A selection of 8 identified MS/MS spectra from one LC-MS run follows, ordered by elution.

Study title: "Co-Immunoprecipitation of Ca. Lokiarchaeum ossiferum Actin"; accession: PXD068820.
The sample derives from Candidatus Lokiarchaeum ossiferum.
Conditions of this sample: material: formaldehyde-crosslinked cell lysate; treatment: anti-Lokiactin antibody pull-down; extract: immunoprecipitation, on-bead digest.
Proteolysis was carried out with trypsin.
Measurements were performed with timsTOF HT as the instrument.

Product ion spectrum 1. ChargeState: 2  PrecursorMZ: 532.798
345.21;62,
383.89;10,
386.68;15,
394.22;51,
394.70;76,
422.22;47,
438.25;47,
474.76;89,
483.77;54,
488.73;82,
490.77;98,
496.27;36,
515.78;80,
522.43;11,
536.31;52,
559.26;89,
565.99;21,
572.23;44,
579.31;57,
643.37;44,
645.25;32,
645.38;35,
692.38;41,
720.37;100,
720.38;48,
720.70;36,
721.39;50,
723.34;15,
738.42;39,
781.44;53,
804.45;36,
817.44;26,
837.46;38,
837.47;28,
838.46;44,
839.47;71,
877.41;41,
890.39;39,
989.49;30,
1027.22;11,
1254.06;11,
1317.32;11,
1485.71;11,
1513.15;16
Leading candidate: VQGHGQIPTK, 0.90
Modified residues: none
Theoretical neutral mass: 1063.5774 Da
Fragment ions: {"345.21": "y3", "394.22": "a4", "422.22": "b4", "643.37": "y6", "692.38": "a7", "720.38": "b7", "817.44": "b8", "837.46": "y8"}

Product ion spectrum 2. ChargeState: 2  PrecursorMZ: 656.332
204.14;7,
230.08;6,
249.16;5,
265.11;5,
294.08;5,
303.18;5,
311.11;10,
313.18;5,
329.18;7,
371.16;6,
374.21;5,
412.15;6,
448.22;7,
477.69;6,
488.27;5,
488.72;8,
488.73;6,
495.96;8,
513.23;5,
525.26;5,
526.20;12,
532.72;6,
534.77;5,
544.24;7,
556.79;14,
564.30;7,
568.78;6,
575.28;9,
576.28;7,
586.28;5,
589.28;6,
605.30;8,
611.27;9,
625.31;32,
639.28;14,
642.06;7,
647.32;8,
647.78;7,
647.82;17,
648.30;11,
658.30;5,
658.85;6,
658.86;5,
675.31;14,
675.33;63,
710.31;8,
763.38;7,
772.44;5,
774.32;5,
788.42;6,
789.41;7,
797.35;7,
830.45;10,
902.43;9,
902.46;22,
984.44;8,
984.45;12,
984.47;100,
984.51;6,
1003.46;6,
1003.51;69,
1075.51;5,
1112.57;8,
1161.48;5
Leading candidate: AQKPIYEYDGK, 0.99
Modified residues: none
Theoretical neutral mass: 1310.6507 Da
Fragment ions: {"374.21": "int PIY", "556.79": "y9^2", "611.27": "y5", "647.32": "prec-18^2", "647.82": "prec-17^2", "830.45": "b7", "984.47": "y8", "1112.57": "y9"}

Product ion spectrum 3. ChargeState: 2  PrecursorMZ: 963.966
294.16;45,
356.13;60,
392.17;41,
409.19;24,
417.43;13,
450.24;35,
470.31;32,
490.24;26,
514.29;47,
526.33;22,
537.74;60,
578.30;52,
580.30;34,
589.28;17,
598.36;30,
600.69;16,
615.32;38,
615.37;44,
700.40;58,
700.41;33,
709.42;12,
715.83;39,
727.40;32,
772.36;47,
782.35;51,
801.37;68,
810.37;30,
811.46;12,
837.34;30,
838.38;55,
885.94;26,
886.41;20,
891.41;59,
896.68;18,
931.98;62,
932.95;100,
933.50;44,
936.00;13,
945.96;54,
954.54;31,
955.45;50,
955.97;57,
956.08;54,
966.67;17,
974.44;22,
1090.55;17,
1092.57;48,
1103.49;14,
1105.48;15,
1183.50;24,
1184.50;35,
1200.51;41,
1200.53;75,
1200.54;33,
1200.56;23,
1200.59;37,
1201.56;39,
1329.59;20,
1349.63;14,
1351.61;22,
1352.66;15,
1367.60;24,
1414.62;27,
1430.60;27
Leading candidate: VGGIGITEPEHGSDAVNM[Oxidation]K, 0.90
Modified residues: oxidation on M18
Theoretical neutral mass: 1925.9153 Da
Fragment ions: {"490.24": "y4-17", "578.30": "y5", "598.36": "b7", "727.40": "b8", "772.36": "y14^2", "955.45": "prec-17^2", "974.44": "y9", "1090.55": "b11", "1103.49": "y10", "1183.50": "y11-17", "1184.50": "y11-17+i", "1200.53": "y11", "1329.59": "y12", "1349.63": "b14", "1430.60": "y13"}

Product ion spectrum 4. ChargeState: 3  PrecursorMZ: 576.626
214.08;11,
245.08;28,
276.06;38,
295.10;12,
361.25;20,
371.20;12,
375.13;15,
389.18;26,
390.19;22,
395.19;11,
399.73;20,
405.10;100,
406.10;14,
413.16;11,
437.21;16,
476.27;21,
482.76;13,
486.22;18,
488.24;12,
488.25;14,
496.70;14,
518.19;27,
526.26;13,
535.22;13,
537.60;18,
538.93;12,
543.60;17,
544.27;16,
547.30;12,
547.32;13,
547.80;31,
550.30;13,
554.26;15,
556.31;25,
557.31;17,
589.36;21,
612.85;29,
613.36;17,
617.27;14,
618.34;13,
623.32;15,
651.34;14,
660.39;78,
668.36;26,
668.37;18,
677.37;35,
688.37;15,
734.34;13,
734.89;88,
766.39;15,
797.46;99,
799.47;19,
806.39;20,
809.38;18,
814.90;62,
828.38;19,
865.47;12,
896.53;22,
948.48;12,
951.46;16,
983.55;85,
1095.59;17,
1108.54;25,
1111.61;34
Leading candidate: VC[Carbamidomethyl]DEIQSVHAIDLTK, 0.99
Modified residues: carbamidomethylation on C2
Theoretical neutral mass: 1726.8560 Da
Fragment ions: {"245.08": "int DE", "361.25": "y3", "375.13": "b3", "405.10": "int C[Carbamidomethyl]DE", "476.27": "y4", "486.22": "int DEIQ", "518.19": "int C[Carbamidomethyl]DEI", "543.60": "y14^3", "547.30": "y10-18^2", "547.80": "y10-17^2", "556.31": "y10^2", "589.36": "y5", "612.85": "y11^2", "617.27": "b5", "660.39": "y6", "668.37": "y12-18^2", "677.37": "y12^2", "734.89": "y13^2", "797.46": "y7", "806.39": "y14-17^2", "814.90": "y14^2", "896.53": "y8", "983.55": "y9", "1111.61": "y10"}

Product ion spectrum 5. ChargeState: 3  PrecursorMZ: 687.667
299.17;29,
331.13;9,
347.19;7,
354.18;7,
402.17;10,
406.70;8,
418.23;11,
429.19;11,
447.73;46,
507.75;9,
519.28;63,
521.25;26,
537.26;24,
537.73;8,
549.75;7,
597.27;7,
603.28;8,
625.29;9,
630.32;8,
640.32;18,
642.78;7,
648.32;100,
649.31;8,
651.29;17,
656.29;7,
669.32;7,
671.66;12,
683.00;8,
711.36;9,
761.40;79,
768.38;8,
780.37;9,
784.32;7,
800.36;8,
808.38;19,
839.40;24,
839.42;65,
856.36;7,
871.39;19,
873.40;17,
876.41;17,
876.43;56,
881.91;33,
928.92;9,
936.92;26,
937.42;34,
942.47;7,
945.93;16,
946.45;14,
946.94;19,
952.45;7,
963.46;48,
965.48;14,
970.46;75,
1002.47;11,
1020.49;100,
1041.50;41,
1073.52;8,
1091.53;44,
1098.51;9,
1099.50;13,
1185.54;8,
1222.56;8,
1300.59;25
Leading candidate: GLQFGHAGAMAGSDLETAEAK, 0.99
Modified residues: none
Theoretical neutral mass: 2059.9633 Da
Fragment ions: {"299.17": "b3", "347.19": "y3", "418.23": "y4", "519.28": "y5", "521.25": "b11^2", "537.26": "y11-18^2", "549.75": "b12^2", "603.28": "y12-17^2", "630.32": "y6-18", "640.32": "b6", "648.32": "y6", "711.36": "b7", "761.40": "y7", "768.38": "b8", "808.38": "y17^2", "839.42": "b9", "873.40": "y18-17^2", "876.43": "y8", "881.91": "y18^2", "936.92": "y19-18^2", "937.42": "y19-17^2", "942.47": "a10", "945.93": "y19^2", "946.45": "y9-17", "952.45": "b10-18", "963.46": "y9", "970.46": "b10", "1002.47": "y20^2", "1020.49": "y10", "1041.50": "b11", "1073.52": "y11-18", "1091.53": "y11", "1098.51": "b12", "1185.54": "b13", "1222.56": "y12", "1300.59": "b14"}

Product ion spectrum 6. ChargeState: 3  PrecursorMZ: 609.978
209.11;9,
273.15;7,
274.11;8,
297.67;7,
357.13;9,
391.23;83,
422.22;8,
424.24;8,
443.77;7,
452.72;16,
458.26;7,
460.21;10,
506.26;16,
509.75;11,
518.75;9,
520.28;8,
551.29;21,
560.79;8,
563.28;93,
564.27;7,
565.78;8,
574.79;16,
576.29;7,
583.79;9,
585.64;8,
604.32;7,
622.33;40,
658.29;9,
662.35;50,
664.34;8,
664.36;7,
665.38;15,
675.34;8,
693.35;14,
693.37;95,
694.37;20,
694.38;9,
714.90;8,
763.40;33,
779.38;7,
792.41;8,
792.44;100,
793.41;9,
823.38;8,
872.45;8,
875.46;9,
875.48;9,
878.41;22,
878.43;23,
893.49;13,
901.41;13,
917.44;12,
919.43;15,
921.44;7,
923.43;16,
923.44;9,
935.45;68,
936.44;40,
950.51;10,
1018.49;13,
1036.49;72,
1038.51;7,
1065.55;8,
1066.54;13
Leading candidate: GTLAHAAAVTGDTVGDPFK, 0.99
Modified residues: none
Theoretical neutral mass: 1826.9163 Da
Fragment ions: {"274.11": "int TGD", "391.23": "y3", "506.26": "y4", "509.75": "y10-18^2", "518.75": "y10^2", "551.29": "b6", "563.28": "y5", "574.79": "b13-18^2", "583.79": "b13^2", "604.32": "b7-18", "622.33": "b7", "662.35": "y6", "693.37": "b8", "763.40": "y7", "792.44": "b9", "875.46": "b10-18", "878.43": "y8", "893.49": "b10", "917.44": "y9-18", "935.45": "y9", "950.51": "b11", "1018.49": "y10-18", "1036.49": "y10", "1065.55": "b12"}

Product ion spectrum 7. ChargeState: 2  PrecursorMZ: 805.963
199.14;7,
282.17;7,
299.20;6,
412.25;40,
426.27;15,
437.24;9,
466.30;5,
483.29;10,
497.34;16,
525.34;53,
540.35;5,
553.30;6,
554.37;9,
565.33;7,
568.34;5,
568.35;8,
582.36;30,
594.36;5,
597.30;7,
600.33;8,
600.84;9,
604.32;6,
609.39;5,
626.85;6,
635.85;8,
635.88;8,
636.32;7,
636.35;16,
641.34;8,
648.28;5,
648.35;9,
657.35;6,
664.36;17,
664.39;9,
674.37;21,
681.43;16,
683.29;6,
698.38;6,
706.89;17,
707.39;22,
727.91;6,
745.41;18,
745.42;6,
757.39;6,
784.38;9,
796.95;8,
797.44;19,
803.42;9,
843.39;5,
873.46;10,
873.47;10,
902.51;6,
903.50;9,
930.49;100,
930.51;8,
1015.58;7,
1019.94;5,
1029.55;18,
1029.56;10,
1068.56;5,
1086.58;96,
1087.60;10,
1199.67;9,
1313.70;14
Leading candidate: VVVNIGVGQAGEELVK, 0.99
Modified residues: none
Theoretical neutral mass: 1609.9039 Da
Fragment ions: {"199.14": "b2", "412.25": "b4", "426.27": "int VVNI", "437.24": "y8^2", "497.34": "a5", "525.34": "b5", "554.37": "a6", "565.33": "b6-17", "582.36": "b6", "600.33": "y12^2", "648.35": "y13-18^2", "657.35": "y13^2", "664.39": "b7-17", "674.37": "y6", "681.43": "b7", "698.38": "y14-17^2", "706.89": "y14^2", "707.39": "y14^2+i", "745.41": "y7", "796.95": "prec-18^2", "797.44": "prec-17^2", "873.47": "y8", "930.49": "y9", "1029.55": "y10", "1068.56": "y11-18", "1086.58": "y11", "1199.67": "y12", "1313.70": "y13"}

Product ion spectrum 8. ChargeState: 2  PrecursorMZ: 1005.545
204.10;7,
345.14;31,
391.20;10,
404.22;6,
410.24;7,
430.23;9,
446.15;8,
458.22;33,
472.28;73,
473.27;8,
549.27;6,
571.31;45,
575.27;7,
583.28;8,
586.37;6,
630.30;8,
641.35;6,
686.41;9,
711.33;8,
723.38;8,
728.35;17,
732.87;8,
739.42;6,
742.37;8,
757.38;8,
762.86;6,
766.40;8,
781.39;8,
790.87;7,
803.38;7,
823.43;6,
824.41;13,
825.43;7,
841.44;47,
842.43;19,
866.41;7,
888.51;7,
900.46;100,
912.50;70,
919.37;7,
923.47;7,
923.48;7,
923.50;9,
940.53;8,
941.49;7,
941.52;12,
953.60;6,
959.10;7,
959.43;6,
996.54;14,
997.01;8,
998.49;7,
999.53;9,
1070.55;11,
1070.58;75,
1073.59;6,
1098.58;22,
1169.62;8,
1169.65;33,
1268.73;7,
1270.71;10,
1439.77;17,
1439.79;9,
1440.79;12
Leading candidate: TDQLIGNVVGTPETLPEVK, 0.99
Modified residues: none
Theoretical neutral mass: 2009.0681 Da
Fragment ions: {"345.14": "b3", "430.23": "a4", "458.22": "b4", "472.28": "y4", "571.31": "b5", "686.41": "y6", "742.37": "b7", "823.43": "b8-18", "824.41": "b8-17", "841.44": "b8", "888.51": "y17-18^2", "912.50": "y8", "923.48": "b9-17", "940.53": "b9", "996.54": "prec-18^2", "997.01": "prec-17^2", "1070.58": "y10", "1098.58": "b11", "1169.65": "y11", "1439.77": "y14"}